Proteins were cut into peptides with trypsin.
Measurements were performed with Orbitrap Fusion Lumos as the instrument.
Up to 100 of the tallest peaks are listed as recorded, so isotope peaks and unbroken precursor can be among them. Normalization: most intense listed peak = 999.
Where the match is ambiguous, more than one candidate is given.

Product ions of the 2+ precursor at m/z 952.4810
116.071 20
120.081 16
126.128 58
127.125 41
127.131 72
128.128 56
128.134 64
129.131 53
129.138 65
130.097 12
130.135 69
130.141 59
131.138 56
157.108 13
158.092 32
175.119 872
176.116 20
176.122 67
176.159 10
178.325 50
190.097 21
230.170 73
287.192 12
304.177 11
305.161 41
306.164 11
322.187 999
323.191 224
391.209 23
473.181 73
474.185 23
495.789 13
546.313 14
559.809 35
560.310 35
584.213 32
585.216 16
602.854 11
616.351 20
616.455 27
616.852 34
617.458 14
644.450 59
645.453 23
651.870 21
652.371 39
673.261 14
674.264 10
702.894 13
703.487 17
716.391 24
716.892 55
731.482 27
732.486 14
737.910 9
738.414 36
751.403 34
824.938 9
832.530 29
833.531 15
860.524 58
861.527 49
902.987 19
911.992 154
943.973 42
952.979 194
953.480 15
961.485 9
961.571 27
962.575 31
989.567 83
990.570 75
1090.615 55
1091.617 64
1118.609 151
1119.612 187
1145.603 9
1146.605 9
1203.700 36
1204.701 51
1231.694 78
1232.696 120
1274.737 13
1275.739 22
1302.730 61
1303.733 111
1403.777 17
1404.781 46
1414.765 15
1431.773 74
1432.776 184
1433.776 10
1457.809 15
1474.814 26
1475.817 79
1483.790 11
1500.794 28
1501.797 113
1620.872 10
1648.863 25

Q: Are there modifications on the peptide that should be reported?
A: Yes, namely a TMT 6/10/11-plex tag on the N-terminus, a TMT 6/10/11-plex tag on K2 and trioxidation on C10.

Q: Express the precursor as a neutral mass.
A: 1902.947 Da [(m/z − 1.00728) × 2].

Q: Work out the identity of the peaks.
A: 120.081 [imm(F)]; 126.128 [reporter]; 127.125 [reporter]; 127.131 [reporter]; 128.128 [reporter]; 128.134 [reporter]; 129.131 [reporter]; 129.138 [reporter]; 130.135 [reporter]; 130.141 [reporter]; 131.138 [reporter]; 157.108 [y1-H2O]; 158.092 [y1-NH3]; 175.119 [y1]; 176.122 [y1 M+1]; 230.170 [tag ion]; 287.192 [b1]; 304.177 [y2-H2O]; 305.161 [y2-NH3]; 306.164 [y2-NH3 M+1]; 322.187 [y2]; 323.191 [y2 M+1]; 473.181 [y3]; 474.185 [y3 M+1]; 559.809 [b6++]; 560.310 [b6++ M+1]; 584.213 [y4-H2O]; 585.216 [y4-H2O M+1]; 616.351 [b7++]; 616.455 [a2]; 617.458 [a2 M+1]; 644.450 [b2]; 645.453 [b2 M+1]; 651.870 [b8++]; 673.261 [y5]; 674.264 [y5 M+1]; 703.487 [a3]; 716.391 [b9++]; 731.482 [b3]; 732.486 [b3 M+1]; 832.530 [a4]; 833.531 [a4 M+1]; 860.524 [b4]; 861.527 [b4 M+1]; 961.571 [a5]; 962.575 [a5 M+1]; 989.567 [b5]; 990.570 [b5 M+1]; 1090.615 [a6]; 1091.617 [a6 M+1]; 1118.609 [b6]; 1119.612 [b6 M+1]; 1203.700 [a7]; 1204.701 [a7 M+1]; 1231.694 [b7]; 1274.737 [a8]; 1302.730 [b8]; 1403.777 [a9]; 1431.773 [b9]

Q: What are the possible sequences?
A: [TMT6plex]-GK[TMT6plex]SEEELAEC[Trioxidation]FR [fairly high, 90%]

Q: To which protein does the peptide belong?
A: Troponin C, skeletal muscle (Tnnc2, P20801), residues 90 to 101.

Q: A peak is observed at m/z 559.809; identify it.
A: The ion at m/z 559.809 is b6++, corresponding to the first 6 residues (GKSEEE), charge 2+.

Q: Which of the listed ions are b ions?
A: b1, b2, b3, b4, b5, b6, b7, b8 and b9.

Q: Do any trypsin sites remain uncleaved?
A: The missed-cleavage count is 1, with no cut after K2.